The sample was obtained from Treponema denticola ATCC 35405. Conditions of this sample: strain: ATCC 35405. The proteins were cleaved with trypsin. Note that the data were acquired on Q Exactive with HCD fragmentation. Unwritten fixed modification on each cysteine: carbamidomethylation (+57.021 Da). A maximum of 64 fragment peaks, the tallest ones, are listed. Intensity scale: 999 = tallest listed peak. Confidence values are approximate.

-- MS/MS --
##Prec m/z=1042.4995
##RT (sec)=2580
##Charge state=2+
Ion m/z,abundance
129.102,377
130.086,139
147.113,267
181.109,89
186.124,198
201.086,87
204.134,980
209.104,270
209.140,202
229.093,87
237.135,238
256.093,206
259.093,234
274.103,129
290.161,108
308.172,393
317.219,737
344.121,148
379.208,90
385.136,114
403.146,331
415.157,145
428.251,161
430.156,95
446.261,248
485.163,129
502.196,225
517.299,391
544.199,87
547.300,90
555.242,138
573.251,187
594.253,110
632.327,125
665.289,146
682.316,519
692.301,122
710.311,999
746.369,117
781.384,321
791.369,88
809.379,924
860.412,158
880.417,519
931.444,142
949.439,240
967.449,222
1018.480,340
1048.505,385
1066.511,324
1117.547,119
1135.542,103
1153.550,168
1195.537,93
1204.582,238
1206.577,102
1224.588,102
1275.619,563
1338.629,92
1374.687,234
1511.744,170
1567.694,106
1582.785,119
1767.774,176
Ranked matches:
1. GSEEVAHVASVSANNDAEIGK | 99%
Mods: none | Matched intensity: 94% | Bonds covered: 18 of 20 | Neutral mass: 2082.984 Da
Ions assigned:
mz,ion
129.102,y1-H2O
130.086,y1-NH3
147.113,y1
181.109,int(AH-CO)
186.124,y2-H2O
201.086,int(AE)
204.134,y2
209.104,int(AH)
209.140,int(HV-CO)
229.093,int(NN)
237.135,int(HV)
256.093,b3-H2O
259.093,int(EE)
274.103,b3
308.172,int(VAH)
317.219,y3
344.121,int(NND)
379.208,int(AHVA)
385.136,b4-H2O
403.146,b4
415.157,int(ANND)
428.251,y4-H2O
430.156,int(NDAE)
446.261,y4
517.299,y5
555.242,b6-H2O
573.251,b6
632.327,y6
682.316,a7
692.301,b7-H2O
710.311,b7
746.369,y7
781.384,a8
791.369,b8-H2O
809.379,b8
860.412,y8
880.417,b9
931.444,y9
949.439,b10-H2O
967.449,b10
1018.480,y10
1048.505,b11-H2O
1066.511,b11
1117.547,y11
1135.542,b12-H2O
1153.550,b12
1204.582,y12
1206.577,b13-H2O
1224.588,b13
1275.619,y13
1338.629,b14
1374.687,y14
1511.744,y15
1567.694,b16
1582.785,y16
1767.774,b18